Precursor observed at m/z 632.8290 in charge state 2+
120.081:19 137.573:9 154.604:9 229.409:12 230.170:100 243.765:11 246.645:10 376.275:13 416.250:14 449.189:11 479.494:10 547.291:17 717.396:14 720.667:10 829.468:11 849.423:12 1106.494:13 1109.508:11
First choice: [TMT6plex]-WMVAVGGC[Carbamidomethyl]R, near certain, 99%
Modifications: a TMT 6/10/11-plex tag on the N-terminus and carbamidomethylation on C8 | Elemental formula: C52[13C]4H90N15[15N]O13S2 | Theoretical neutral mass: 1263.6419 Da | Precursor mass error: +1.2 ppm | Explained intensity: 51% | Species: Homo sapiens | Neutral mass: 1263.643 Da
Explained peaks: {"whole tag": 230.170, "b1": 416.250, "y4": 449.189, "b2": 547.291, "b4": 717.396}

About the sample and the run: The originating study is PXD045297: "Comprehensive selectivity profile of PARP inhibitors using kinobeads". Species of origin: Homo sapiens. Sample details: material: lysate mix of HEK293, K-562, HepG2 cells and placenta; method: kinobeads pull-down, TMT labelled. For digestion, trypsin was used.